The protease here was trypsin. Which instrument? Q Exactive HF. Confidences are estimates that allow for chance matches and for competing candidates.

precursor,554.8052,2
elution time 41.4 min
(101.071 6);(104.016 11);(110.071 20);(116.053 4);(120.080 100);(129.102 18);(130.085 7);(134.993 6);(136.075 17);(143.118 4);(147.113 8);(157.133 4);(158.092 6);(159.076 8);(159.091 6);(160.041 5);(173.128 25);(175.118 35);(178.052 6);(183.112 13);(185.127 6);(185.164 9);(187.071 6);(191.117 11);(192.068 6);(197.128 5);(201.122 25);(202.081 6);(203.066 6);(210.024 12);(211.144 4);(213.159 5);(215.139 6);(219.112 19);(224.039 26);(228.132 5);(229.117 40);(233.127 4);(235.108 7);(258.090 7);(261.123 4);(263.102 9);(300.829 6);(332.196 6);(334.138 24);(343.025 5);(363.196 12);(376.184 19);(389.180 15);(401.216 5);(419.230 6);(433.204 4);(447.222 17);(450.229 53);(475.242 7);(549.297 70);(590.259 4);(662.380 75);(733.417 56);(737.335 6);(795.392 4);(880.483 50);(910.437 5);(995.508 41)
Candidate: IDFALVSSTR, probability 0.99
Theoretical neutral mass: 1107.5924 Da; Mass error: +3.1 ppm; Explained intensity: 69%; Bonds covered: 8 of 9; Stretches of unproven order: S8-T9
Peak annotations: 120.080: imm F, 157.133: int AL-28, 158.092: y1-17, 175.118: y1, 185.127: int AL, 185.164: int LV-28, 191.117: int FA-28, 201.122: a2, 213.159: int LV, 219.112: int FA, 229.117: b2, 235.108: int DF-28, 263.102: int DF, 332.196: int FAL, 334.138: int DFA, 363.196: y3, 376.184: b3, 419.230: a4, 433.204: y4-17, 447.222: b4, 450.229: y4, 549.297: y5, 662.380: y6, 733.417: y7, 880.483: y8, 995.508: y9